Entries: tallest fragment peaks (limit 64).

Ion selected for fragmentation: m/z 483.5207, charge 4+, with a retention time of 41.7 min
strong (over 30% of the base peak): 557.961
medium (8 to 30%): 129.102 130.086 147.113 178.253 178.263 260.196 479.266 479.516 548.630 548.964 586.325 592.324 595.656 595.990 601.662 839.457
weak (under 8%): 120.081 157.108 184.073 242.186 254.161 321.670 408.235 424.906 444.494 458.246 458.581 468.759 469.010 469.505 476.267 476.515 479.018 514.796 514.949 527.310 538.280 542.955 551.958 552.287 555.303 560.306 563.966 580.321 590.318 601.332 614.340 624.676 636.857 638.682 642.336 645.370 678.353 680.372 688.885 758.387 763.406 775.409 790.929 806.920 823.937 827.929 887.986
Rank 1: RPPGFSPFRSSRIGEIK [very high, 99%]
Molecular formula: C87H139N27O23
Theoretical neutral mass: 1930.0537 Da
Cleavages seen: 10 of 16
From protein: Kininogen-1 (KNG1, P01042)
Position in protein: 381-397
Neutral mass: 1930.054 Da
Peak labels:
ion	m/z
immonium F	120.081
y1-18	129.102
y1-17	130.086
y1	147.113
y2-18	242.186
b2	254.161
y2	260.196
b6^2+	321.670
b4	408.235
y16^4+	444.494
b12^3+	458.246
b12^3+ isotope	458.581
parent-18^4+	479.018
parent-17^4+	479.266
parent-17^4+ isotope	479.516
y9-17^2+	514.796
b14^3+	514.949
a5	527.310
b5-17	538.280
b5	555.303
b15^3+	557.961
y16^3+	592.324
b16^3+	595.656
b16^3+ isotope	595.990
a6	614.340
y11-17^2+	636.857
b6	642.336
y11^2+	645.370
b12-17^2+	678.353
y12-17^2+	680.372
y12^2+	688.885
b14-17^2+	763.406
y14^2+	790.929
b15-17^2+	827.929
y15^2+	839.457
y16^2+	887.986

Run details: The origin of the sample is Homo sapiens. Sample details: material: brain tumor tissue; clinical group: medulloblastoma; extract: HLA class II immunoprecipitation (Tü39 and L243). Enzyme: none (no digestion step). Fragmentation: HCD; instrument: Orbitrap Fusion Lumos.